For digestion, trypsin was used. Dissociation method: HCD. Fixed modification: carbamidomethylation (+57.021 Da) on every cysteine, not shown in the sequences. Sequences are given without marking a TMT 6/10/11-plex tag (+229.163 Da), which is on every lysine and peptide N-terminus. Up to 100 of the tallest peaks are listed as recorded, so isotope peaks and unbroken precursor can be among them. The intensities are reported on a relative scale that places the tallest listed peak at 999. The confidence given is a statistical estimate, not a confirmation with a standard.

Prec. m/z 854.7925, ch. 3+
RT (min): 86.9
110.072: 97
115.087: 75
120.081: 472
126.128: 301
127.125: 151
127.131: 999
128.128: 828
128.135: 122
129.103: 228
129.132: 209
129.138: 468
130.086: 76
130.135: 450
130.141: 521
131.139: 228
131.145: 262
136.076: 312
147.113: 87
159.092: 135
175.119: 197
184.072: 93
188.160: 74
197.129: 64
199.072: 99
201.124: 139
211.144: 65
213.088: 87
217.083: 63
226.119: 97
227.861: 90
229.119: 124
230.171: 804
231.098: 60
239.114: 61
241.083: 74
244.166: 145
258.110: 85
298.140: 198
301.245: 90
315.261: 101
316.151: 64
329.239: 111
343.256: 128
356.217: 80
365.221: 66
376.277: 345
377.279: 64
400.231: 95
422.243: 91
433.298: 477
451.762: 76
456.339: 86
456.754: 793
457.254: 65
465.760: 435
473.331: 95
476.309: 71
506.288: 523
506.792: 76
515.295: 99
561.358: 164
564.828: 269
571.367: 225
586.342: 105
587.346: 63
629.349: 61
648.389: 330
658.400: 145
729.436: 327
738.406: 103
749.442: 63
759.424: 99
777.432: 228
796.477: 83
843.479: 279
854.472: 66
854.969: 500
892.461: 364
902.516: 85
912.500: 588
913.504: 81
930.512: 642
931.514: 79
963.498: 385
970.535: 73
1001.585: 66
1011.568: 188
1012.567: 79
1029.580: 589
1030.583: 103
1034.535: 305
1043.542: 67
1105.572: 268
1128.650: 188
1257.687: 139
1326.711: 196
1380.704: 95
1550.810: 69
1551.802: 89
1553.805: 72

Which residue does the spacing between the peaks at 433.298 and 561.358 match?
Gap: 128.060 | Match: glutamine (Q) | Residue mass: 128.059

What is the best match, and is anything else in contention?
ILDSANSVVESLAAADESQGK
Confidence: confident
Other contenders: -

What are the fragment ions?
ion	m/z
tag reporter	127.131
tag reporter	128.128
whole tag	230.171
b7	930.512
b8	1029.580
b7-H2O	912.500
tag reporter	130.141
y2	433.298
tag reporter	129.138
tag reporter	130.135
y7	963.498
y6	892.461
y1	376.277
y4	648.389
b5	729.436
y8	1034.535
tag reporter	126.128
b6	843.479
y9	1105.572
tag reporter	131.145
tag reporter	131.139
y5	777.432
b3	571.367
tag reporter	129.132
LDS-H2O internal	298.140
b11-H2O	1326.711
b8-H2O	1011.568
b9	1128.650
y3	561.358
tag reporter	127.125
b4	658.400
SL internal	201.124
b10	1257.687
b1	343.256
LD internal	229.119
tag reporter	128.135
b8 M+1	1030.583
a1	315.261
y5-H2O	759.424
ES-H2O internal	199.072
b2	456.339
a7	902.516
AAD internal	258.110
b7-H2O M+1	913.504
b8-H2O M+1	1012.567
b7 M+1	931.514
a8	1001.585
y1 M+1	377.279
LDS internal	316.151
ES internal	217.083

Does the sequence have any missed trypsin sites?
No.

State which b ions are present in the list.
b1, b2, b3, b4, b5, b6, b7, b8, b9 and b10.

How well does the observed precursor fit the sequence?
Theory gives m/z 854.7936; the error is then -1.3 ppm.